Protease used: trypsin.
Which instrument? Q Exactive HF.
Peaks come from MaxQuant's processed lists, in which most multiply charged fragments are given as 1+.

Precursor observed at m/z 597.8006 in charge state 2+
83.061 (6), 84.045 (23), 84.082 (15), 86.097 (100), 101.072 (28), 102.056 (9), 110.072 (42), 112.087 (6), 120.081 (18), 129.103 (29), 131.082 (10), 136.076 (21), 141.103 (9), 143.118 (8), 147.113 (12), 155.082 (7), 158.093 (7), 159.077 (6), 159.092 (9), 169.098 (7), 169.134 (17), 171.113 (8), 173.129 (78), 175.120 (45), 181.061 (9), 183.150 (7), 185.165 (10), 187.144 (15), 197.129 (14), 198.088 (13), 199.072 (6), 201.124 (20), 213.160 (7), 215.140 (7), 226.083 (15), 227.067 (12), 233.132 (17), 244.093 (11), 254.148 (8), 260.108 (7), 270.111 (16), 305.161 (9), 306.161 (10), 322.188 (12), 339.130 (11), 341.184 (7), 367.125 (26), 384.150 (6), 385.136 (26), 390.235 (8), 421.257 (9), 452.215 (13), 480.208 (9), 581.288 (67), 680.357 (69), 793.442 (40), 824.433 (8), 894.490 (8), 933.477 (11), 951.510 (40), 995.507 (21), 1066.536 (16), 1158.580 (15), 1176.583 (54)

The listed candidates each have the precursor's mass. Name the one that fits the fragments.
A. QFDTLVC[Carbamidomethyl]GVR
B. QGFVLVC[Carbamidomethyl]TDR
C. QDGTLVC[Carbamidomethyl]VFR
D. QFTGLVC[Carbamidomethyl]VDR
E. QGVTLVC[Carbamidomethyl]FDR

C, that is, QDGTLVC[Carbamidomethyl]VFR. Match counts for b and y ions: 2 for A, 2 for B, 10 for C, 2 for D and 2 for E.

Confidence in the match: 99%
Ion assignments: imm. L/I = 86.097, y5 = 680.357, y4 = 581.288, y1 = 175.120, y6 = 793.442, y8 = 951.510, a1 = 101.072, b4-NH3 = 385.136, imm. Q-NH3 = 84.045, imm. F = 120.081, y9 = 1066.536, internal TL-CO = 187.144, b2-H2O = 226.083, internal TL-H2O = 197.129, y2 = 322.188, b2-NH3 = 227.067, b2 = 244.093, internal LV-CO = 185.165, internal GT-CO = 131.082, y3 = 421.257, y2-NH3 = 305.161, y7 = 894.490, internal TL = 215.140, y1-NH3 = 158.093, internal VC[Carbamidomethyl] = 260.108, internal LV = 213.160, imm. R-NH3 = 112.087, b4-H2O = 384.150, internal GT = 159.077